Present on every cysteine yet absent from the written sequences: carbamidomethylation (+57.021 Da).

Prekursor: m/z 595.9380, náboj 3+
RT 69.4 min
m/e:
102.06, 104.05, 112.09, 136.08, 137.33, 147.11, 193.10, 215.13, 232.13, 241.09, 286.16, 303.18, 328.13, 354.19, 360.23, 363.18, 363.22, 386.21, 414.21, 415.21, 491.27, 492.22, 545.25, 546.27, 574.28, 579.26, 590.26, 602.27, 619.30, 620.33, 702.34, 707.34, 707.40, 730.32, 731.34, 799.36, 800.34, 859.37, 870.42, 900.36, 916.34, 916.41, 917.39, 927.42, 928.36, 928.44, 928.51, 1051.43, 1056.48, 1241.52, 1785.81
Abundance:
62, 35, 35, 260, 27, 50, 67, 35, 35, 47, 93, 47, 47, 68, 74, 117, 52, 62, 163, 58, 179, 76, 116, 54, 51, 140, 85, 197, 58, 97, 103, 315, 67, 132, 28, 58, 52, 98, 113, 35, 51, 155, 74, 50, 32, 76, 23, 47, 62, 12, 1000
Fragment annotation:
ion	m/z
y1 +K	147.11
y3 +GR	360.23
y4 +M	491.27
y5 +E	620.33
y6 +S	707.34
y7 +Y	870.42
y9 +EG	1056.48
b3 +REQ	414.21
b4 +M	545.25
b5 +G	602.27
b6 +Q	730.32
b7 +E	859.37
b8 +G	916.41
a3	386.21
a5	574.28
prec-NH3³⁺	590.26
prec	1785.81
Imm-E	102.06
Imm-M	104.05
Imm-R-NH3	112.09
Imm-Y	136.08
Top hit: REQMGQEGYSEMGRK
Certainty: 99%
Chemical formula: C71H116N24O26S2; Precursor mass error: -0.7 ppm; Cleavages seen: 11 of 14; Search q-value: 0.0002; Residues the ladder does not order: R1-Q3, G13-R14

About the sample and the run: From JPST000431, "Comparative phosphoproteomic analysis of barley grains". Recorded for this sample: organism: Hordeum vulgare; material: seed embryo; extract: phosphopeptide enrichment (HAMMOC). Peptides were generated by digestion with trypsin. The peptides were measured on TripleTOF 5600.